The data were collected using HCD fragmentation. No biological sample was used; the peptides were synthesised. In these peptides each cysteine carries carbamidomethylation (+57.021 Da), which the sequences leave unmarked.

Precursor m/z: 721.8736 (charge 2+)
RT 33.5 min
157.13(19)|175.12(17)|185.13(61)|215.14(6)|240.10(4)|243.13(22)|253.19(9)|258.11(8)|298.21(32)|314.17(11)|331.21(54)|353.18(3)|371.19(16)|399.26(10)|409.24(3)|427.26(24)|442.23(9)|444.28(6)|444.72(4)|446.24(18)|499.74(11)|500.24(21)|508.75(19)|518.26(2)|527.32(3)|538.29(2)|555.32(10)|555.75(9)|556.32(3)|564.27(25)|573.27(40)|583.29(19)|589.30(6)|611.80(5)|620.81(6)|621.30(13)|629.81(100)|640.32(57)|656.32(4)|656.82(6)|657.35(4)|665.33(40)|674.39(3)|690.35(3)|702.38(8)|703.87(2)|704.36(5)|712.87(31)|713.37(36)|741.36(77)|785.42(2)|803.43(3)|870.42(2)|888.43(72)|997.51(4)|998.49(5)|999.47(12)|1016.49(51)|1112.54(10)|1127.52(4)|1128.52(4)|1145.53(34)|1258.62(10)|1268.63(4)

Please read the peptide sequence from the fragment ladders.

For the precursor at m/z 721.8736 in charge state 2+, the neutral mass is 1441.733 Da.

y ladder, read from the C-terminal end, beginning with water plus a proton (19.018):
y1 175.12: +156.10 = R
y 331.21: +156.09 = perhaps R, or G + V (order unknown)
y 446.24: +115.03 = D
y 583.29: +137.05 = H
y 640.32: +57.03 = G
y 741.36: +101.04 = T
y 888.43: +147.07 = F
y 1016.49: +128.06 = Q
y 1145.53: +129.04 = E
y 1258.62: +113.09 = L/I
MH+ exceeds the last y ion by 184.12, corresponding to perhaps A + L/I (order unknown)

b-ion series, N-terminus onward, starting at 1.007 (a proton):
b2 185.13: +184.12 = perhaps A + L/I (order unknown)
b3 298.21: +113.08 = L/I
b4 427.26: +129.05 = E
b6 702.38: +275.12 = perhaps F + Q, or K + M(+15.99) (order unknown)
b7 803.43: +101.05 = T
b9 997.51: +194.08 = perhaps G + H (order unknown)
b10 1112.54: +115.03 = D
b 1268.63: +156.09 = perhaps R, or G + V (order unknown)
MH+ less water exceeds the last b ion by 156.10, corresponding to R

From these steps alone: [184.12]LEQFTGHD[156.09]R. L = Leu or Ile.

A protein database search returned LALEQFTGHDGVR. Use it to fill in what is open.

184.12 = LA (calculated 184.121)
156.09 = GV (calculated 156.090)
Its calculated mass is 1441.731 Da, and the precursor gives 1441.733.

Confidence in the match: 99%
Peaks accounted for: 175.12: y1, 331.21: y3, 446.24: y4, 583.29: y5, 640.32: y6, 741.36: y7, 888.43: y8, 444.72: y8++, 1016.49: y9, 508.75: y9++, 1145.53: y10, 573.27: y10++, 1258.62: y11, 629.81: y11++, 665.33: y12++, 185.13: b2, 298.21: b3, 427.26: b4, 702.38: b6, 803.43: b7, 997.51: b9, 1112.54: b10, 1268.63: b12, 870.42: y8-H2O, 998.49: y9-H2O, 999.47: y9-NH3, 499.74: y9-H2O++, 500.24: y9-NH3++, 1127.52: y10-H2O, 1128.52: y10-NH3, 564.27: y10-H2O++, 620.81: y11-H2O++, 621.30: y11-NH3++, 656.32: y12-H2O++, 656.82: y12-NH3++, 409.24: b4-H2O, 538.29: b5-NH3, 785.42: b7-H2O, 157.13: a2, 399.26: a4, 674.39: a6, 712.87: prec-H2O++, 713.37: prec-NH3++, 215.14: internal-LE-CO, 240.10: internal-EQ-H2O, 243.13: internal-LE, 258.11: internal-EQ, 314.17: internal-ALE, 353.18: internal-LEQ-H2O, 371.19: internal-LEQ, 442.23: internal-ALEQ, 518.26: internal-LEQF